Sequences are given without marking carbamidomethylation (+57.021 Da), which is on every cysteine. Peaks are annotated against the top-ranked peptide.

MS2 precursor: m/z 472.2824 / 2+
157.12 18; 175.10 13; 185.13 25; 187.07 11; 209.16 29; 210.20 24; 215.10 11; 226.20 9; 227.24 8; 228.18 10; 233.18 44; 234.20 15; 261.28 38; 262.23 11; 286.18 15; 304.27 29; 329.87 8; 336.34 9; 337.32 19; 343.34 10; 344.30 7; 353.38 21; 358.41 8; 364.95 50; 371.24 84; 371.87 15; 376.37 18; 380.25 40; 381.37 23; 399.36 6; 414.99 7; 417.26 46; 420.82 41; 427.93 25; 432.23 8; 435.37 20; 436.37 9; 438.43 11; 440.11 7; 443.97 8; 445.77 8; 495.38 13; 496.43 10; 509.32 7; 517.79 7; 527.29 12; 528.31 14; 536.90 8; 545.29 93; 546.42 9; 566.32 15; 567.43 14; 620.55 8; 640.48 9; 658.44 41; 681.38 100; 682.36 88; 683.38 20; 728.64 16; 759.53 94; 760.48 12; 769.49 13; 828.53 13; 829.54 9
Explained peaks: 175.10: y1 +R, 304.27: y2 +E, 417.26: y3 +L, 545.29: y4 +Q, 658.44: y5 +L, 329.87: y5++, 759.53: y6 +T, 380.25: y6++, 185.13: b2 +AL, 286.18: b3 +T, 399.36: b4 +L, 640.48: b6 +QL, 769.49: b7 +E, 528.31: y4-NH3, 509.32: b5-H2O, 157.12: a2 or y1-H2O, 527.29: b5 or y4-H2O, 546.42: y4 iso1, 760.48: y6 iso1
Proposed sequence: ALTLQLER
Conf.: 0.99
Calculated monoisotopic mass: 942.5498 Da
Backbone bonds with an ion: 6 of 7

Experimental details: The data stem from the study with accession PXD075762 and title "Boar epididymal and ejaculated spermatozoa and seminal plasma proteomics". Source organism: Sus scrofa domesticus. Experimental condition: strain: Pietrain; material: ejaculated spermatozoa; health: mature fertile; fraction: gel band 3; extract: SDS extraction, SDS-PAGE in-gel tryptic digest. The protease used was trypsin. Fragmentation by CID; spectra measured on LTQ Orbitrap Velos. The fragment scans are low resolution (about ±0.5 m/z).